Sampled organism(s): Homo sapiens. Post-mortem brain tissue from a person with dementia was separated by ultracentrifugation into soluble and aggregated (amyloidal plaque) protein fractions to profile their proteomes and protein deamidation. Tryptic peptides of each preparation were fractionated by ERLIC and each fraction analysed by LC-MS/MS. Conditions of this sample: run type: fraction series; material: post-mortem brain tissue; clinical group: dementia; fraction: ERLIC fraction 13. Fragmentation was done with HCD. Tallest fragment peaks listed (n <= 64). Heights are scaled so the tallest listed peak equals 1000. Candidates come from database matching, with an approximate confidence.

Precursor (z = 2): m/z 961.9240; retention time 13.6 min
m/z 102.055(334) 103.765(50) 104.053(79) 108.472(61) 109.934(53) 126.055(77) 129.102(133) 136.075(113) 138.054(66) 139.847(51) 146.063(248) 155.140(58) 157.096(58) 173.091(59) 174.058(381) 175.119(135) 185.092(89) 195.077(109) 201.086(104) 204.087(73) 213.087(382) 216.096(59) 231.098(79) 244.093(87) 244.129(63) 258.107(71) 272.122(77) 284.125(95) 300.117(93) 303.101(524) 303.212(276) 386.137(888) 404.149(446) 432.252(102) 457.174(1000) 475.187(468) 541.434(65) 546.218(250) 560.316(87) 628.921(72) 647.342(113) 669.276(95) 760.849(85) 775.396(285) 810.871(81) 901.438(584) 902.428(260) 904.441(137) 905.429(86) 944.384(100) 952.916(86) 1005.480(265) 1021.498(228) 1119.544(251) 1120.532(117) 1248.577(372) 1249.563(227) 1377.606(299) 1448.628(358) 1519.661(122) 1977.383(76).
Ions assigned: 303.212 (y2 +RK), 432.252 (y3 +E), 560.316 (y4 +Q), 647.342 (y5 +S), 775.396 (y6 +Q), 904.441 (y7 +E), 1005.480 (y8 +T), 1119.544 (y9 +N), 1248.577 (y10 +E), 1377.606 (y11 +E), 1448.628 (y12 +A), 1519.661 (y13 +A), 810.871 (y14^2 +T), 174.058 (b1 +[+42.0106]-M), 303.101 (b2 +E), 404.149 (b3 +T), 475.187 (b4 +A), 546.218 (b5 +A), 129.102 (y1-H2O), 386.137 (b3-H2O), 457.174 (b4-H2O), 146.063 (a1), 952.916 (precursor-H2O^2), 173.091 (internal TA), 201.086 (internal AE), 213.087 (internal ET-H2O), 216.096 (internal NT), 231.098 (internal ET), 244.093 (internal EN), 244.129 (internal TAA), 258.107 (internal EQ), 272.122 (internal AAE), 102.055 (imm(E)), 104.053 (imm(M))
Likeliest peptide: [+42.0106]-METAAEENTEQSQERK (very strong)
Molecular formula: C75H123N23O34S
Monoisotopic mass: 1921.8323 Da
Precursor mass error: +0.6 ppm
Intensity explained: 73%
Order taken from the database: R15-K16